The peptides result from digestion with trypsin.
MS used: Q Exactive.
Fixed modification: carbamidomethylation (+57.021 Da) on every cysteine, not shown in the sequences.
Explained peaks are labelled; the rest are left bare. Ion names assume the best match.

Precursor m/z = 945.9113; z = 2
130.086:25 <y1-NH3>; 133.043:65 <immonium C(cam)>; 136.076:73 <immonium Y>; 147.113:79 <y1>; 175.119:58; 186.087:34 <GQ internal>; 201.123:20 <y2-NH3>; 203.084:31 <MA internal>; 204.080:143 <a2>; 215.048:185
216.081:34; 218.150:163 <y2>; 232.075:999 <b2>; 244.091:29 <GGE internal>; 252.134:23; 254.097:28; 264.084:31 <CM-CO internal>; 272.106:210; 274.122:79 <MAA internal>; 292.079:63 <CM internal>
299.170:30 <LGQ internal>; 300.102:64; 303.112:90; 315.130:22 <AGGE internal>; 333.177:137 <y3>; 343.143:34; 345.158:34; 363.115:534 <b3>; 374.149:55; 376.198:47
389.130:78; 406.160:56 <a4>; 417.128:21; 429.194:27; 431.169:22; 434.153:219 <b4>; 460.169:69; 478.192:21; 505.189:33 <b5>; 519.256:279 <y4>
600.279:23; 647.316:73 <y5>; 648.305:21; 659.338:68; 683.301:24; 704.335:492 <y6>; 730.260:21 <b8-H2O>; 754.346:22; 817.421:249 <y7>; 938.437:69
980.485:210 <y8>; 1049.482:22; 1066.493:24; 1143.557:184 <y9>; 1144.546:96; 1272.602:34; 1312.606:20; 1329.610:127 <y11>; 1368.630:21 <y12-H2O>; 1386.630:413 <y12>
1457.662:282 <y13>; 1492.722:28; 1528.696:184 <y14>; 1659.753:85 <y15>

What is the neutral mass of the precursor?
The neutral mass is 1889.808 Da, from (m/z − 1.00728) × 2.

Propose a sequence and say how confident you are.
ACMAAGGEYYLGQWDAK, probability 0.99

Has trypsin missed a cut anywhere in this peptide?
There are none.

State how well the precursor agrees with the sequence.
Computed m/z 945.9111, giving +0.2 ppm error.

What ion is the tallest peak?
m/z: 232.075 | Ion: b2 | Description: the first 2 residues (AC), charge 1+